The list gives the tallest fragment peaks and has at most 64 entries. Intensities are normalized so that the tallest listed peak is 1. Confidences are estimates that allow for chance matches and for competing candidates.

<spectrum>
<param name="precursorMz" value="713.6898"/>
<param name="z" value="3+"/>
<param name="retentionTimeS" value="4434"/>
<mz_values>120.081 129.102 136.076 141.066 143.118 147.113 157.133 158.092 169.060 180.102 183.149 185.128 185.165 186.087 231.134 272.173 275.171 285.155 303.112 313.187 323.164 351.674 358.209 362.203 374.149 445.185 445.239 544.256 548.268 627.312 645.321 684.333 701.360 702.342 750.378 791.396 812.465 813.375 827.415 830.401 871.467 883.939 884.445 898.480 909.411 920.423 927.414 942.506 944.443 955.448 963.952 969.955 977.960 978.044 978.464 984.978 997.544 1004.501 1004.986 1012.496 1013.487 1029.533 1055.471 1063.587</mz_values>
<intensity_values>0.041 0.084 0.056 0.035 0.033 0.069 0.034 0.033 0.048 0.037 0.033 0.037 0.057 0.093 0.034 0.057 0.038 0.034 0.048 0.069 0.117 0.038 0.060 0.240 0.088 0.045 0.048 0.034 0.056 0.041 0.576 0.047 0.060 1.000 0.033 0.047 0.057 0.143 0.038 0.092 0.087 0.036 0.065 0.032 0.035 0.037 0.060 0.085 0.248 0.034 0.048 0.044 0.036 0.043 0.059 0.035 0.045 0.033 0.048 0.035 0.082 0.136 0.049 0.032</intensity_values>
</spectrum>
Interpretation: AKVIAGMNAVEE(-18.01)NQGPGESQK, probability 0.20; alternatively AKVIAGMNAVE(-18.01)ENQGPGESQK, probability 0.05
The fragments leave the site open.
Peak labels for the leading candidate: 129.102: y1-H2O, 147.113: y1, 157.133: internal IA-CO, 158.092: internal NA-CO, 185.128: internal IA, 186.087: internal NA, 275.171: y2, 285.155: internal NAV, 303.112: internal GMN, 323.164: y6²⁺, 351.674: y7²⁺, 362.203: y3, 374.149: internal AGMN, 548.268: y5, 627.312: y6-H2O, 645.321: y6, 684.333: y7-H2O, 702.342: y7, 813.375: y8-NH3, 830.401: y8, 927.414: y9-NH3, 944.443: y9, 1055.471: y10

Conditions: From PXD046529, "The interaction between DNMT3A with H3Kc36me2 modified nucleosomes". The sample material stems from Homo sapiens. Cross-linking mass spectrometry of recombinant DNMT3A1 (residues 1-427) bound to H3Kc36me2-modified nucleosomes, to map the interfaces between the methyltransferase and the nucleosome. All runs come from one cross-linked complex and are repeat injections or replicates, with no condition groups. DNMT3A1(1-427):H3Kc36me2 nucleosome complex cross-linked with EDC/sulfo-NHS, high-MW SDS-PAGE bands excised, trypsin digested, StageTip desalted; EASY-Spray 50 cm C18 nanoLC, Orbitrap Fusion Lumos, DDA, HCD, high/high acquisition. Sample details: material: recombinant DNMT3A1 (1-427) in complex with H3Kc36me2 nucleosomes; treatment: EDC/sulfo-NHS cross-linking; extract: gel bands above DNMT3A1 1-427, tryptic digest. The proteins had been digested by trypsin. Instrument = Orbitrap Fusion Lumos.